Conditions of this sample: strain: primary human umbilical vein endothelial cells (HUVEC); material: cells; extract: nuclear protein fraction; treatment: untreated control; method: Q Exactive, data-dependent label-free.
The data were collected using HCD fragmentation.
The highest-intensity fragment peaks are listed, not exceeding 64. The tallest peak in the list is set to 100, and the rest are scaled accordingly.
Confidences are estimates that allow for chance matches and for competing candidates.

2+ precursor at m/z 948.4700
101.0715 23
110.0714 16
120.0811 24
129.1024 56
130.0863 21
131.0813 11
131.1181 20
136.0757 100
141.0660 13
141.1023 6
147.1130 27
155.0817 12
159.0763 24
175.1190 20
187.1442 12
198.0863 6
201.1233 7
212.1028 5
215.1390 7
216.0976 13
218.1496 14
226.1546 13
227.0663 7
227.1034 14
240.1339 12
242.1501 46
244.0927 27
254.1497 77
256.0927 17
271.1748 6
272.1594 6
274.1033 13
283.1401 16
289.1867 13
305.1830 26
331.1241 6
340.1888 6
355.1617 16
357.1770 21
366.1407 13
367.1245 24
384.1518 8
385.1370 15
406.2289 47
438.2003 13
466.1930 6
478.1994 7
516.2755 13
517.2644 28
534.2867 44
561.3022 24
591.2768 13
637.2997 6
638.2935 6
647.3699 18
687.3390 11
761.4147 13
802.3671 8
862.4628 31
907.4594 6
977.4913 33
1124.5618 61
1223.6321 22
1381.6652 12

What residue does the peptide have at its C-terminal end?
It is lysine (K).

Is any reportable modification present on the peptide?
No reportable modification.

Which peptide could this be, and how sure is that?
GTLQDGTVFDTNIQTSAK 99%

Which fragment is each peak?
254.1497,b(3)-H2O
1124.5618,y(10)
129.1024,y(1)-H2O
406.2289,y(4)
242.1501,int LQ
534.2867,y(5)
977.4913,y(9)
862.4628,y(8)
517.2644,y(5)-NH3
147.1130,y(1)
244.0927,int QD
305.1830,y(3)
120.0811,F immonium
159.0763,b(2)
101.0715,Q immonium
1223.6321,y(11)
130.0863,y(1)-NH3
357.1770,int LQD
647.3699,y(6)
256.0927,int DGT-H2O
218.1496,y(2)
274.1033,int DGT
216.0976,int TN
516.2755,y(5)-H2O
141.0660,b(2)-H2O
761.4147,y(7)
187.1442,int TL-CO
131.0813,a(2)
215.1390,int TL
201.1233,y(2)-NH3
198.0863,int TN-H2O
331.1241,int DTN
272.1594,b(3)

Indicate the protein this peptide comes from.
Peptidyl-prolyl cis-trans isomerase FKBP3 (FKBP3, Q00688), residues 137 to 154.

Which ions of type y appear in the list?
y1, y2, y3, y4, y5, y6, y7, y8, y9, y10 and y11.

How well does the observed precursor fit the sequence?
Expected m/z 948.4709; deviation -0.9 ppm.

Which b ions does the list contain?
b2 and b3.